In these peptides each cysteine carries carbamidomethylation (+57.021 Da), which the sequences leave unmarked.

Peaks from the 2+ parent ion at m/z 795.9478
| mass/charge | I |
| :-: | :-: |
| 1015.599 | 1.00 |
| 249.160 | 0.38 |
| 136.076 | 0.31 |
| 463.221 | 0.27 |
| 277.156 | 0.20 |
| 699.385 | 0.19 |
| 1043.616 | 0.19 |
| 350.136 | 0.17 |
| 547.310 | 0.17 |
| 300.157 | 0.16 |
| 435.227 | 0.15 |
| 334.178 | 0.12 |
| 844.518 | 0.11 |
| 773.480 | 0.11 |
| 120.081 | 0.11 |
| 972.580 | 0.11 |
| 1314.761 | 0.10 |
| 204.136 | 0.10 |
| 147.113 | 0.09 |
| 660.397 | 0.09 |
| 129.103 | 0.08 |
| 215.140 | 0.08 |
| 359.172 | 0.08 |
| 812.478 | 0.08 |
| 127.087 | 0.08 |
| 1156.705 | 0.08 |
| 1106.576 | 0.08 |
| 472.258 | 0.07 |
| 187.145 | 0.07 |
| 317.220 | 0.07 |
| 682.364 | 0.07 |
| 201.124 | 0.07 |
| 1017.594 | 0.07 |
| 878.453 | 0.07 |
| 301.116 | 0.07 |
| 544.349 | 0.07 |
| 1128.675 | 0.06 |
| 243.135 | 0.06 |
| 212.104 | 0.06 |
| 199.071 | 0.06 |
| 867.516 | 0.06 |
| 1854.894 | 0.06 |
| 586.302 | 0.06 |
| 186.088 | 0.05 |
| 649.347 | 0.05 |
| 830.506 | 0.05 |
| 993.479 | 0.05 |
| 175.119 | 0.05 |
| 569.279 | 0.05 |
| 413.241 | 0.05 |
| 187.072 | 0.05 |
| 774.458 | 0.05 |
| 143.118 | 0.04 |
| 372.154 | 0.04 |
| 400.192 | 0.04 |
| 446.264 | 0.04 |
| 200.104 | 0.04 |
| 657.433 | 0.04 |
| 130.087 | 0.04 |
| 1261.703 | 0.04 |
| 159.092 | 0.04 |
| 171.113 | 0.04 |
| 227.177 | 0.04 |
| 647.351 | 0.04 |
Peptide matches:
1) LYGEIPNFINLIGK, probability 99%
Species: Enterobacter cloacae
Precursor neutral mass: 1589.881 Da
What each peak is:
120.081,immonium F
129.103,y1-H2O
130.087,y1-NH3
136.076,immonium Y
143.118,IG-CO internal
147.113,y1
171.113,IG internal
187.072,GE internal
204.136,y2
212.104,PN internal
215.140,EI-CO internal
227.177,LI internal
243.135,EI internal
249.160,a2
277.156,b2
300.157,GEI internal
317.220,y3
334.178,b3
350.136,YGE internal
359.172,PNF internal
435.227,a4
463.221,b4
472.258,IPNF internal
544.349,y5
586.302,PNFIN internal
657.433,y6
699.385,PNFINL internal
1015.599,y9
1128.675,y10

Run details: Taxon: Enterobacter cloacae. The study tests whether the membrane-permeabilizing enhancer NV716 lets oxadiazolone (OX) and cyclipostin/cyclophostin (CyC) inhibitors act on Enterobacter cloacae. It identifies their protein targets by click-chemistry activity-based protein profiling. Cultures were treated with alkyne probes iBPyneOX or CyC32yne plus NV716, or DMSO plus NV716 as the control. Biotin-clicked proteins were enriched on streptavidin and compared by label-free quantification. The sample: strain: ATCC 23355; material: cell lysate; extract: streptavidin enrichment of click-labelled proteins. The digest was prepared with trypsin. Recorded on Q Exactive Plus. The software merged each recognised isotope cluster into one peak at charge 1.